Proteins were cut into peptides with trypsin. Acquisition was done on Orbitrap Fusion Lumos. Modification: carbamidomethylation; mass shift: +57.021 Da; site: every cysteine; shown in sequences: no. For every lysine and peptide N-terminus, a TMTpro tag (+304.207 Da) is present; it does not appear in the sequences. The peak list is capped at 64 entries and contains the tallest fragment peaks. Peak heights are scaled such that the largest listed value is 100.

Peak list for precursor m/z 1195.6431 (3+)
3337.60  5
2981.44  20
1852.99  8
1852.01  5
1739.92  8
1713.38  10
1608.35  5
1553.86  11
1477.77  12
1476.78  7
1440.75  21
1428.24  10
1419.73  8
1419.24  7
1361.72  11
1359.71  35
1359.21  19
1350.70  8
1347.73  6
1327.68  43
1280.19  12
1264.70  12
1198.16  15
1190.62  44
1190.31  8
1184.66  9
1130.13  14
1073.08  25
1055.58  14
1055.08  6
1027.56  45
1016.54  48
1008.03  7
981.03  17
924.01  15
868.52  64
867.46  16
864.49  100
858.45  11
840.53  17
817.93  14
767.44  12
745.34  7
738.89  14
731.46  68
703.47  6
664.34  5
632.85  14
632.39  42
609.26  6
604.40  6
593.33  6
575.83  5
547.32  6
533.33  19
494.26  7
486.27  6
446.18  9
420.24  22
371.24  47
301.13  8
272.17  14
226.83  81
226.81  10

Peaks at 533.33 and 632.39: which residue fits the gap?
Delta = 99.06; match: valine (V) (residue mass 99.07).

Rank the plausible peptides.
DLVVHPGAGNPDGTVLNALLHYYPPIADVPR
Chance of being right: 0.99
Competing matches: none in contention

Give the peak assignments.
272.17 y2 | 301.13 int(HY) | 371.24 y3 | 420.24 b1 | 486.27 y4 | 494.26 int(PPIAD) | 533.33 b2 | 547.32 b8²⁺ | 575.83 b9²⁺ | 593.33 int(PPIADV) | 604.40 a3 | 632.39 b3 | 632.85 b10²⁺ | 664.34 y11²⁺ | 731.46 b4 | 738.89 b12²⁺ | 767.44 y7 | 817.93 b14²⁺ | 840.53 a5 | 858.45 b15-H2O²⁺ | 864.49 y8 | 867.46 b15²⁺ | 868.52 b5 | 924.01 b16²⁺ | 981.03 b17²⁺ | 1008.03 b18-NH3²⁺ | 1016.54 b18²⁺ | 1027.56 y9 | 1055.08 y19²⁺ | 1055.58 y19²⁺ M+1 | 1073.08 b19²⁺ | 1190.62 y10 | 1198.16 b21²⁺ | 1264.70 b10 | 1327.68 y11 | 1350.70 y26-NH3²⁺ | 1359.21 y26²⁺ | 1359.71 y26²⁺ M+1 | 1440.75 y12 | 1476.78 b12 | 1477.77 b12 M+1 | 1852.01 y16